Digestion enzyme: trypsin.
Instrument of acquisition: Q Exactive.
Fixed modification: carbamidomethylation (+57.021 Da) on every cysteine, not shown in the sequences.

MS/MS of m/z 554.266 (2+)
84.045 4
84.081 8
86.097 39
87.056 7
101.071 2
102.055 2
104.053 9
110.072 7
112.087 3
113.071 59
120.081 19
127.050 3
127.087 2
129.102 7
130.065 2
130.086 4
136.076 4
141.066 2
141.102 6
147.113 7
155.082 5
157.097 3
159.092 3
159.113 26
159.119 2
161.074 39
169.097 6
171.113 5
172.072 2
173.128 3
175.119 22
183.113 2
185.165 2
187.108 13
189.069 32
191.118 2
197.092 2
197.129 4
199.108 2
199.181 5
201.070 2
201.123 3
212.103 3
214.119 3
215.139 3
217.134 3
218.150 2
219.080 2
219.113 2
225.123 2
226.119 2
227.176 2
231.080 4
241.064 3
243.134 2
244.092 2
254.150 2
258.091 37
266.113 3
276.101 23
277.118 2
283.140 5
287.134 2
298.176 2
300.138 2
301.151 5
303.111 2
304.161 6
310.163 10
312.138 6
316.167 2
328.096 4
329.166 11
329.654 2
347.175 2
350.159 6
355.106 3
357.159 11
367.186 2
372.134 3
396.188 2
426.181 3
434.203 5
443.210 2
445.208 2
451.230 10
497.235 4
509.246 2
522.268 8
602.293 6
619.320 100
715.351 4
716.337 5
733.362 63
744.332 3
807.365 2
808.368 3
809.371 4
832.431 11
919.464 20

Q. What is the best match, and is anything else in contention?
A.
- GMSVNPAFER (confidence 0.99)

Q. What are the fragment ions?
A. 84.045 imm E-H2O, 87.056 imm N, 102.055 imm E, 104.053 imm M, 112.087 imm R-NH3, 120.081 imm F, 141.102 PA-CO internal, 159.113 SV-CO internal, 161.074 a2, 169.097 PA internal, 175.119 y1, 187.108 SV internal, 189.069 b2, 191.118 AF-CO internal, 201.070 MS-H2O internal, 212.103 NP internal, 214.119 VN internal, 219.080 MS internal, 219.113 AF internal, 258.091 b3-H2O, 276.101 b3, 277.118 FE internal, 283.140 NPA internal, 287.134 y2-NH3, 301.151 SVN internal, 304.161 y2, 310.163 y5^2+, 316.167 PAF internal, 357.159 b4-H2O, 367.186 y6^2+, 434.203 y3-NH3, 445.208 PAFE internal, 451.230 y3, 522.268 y4, 602.293 y5-NH3, 619.320 y5, 715.351 y6-H2O, 716.337 y6-NH3, 733.362 y6, 832.431 y7, 919.464 y8

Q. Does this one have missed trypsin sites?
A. It has none.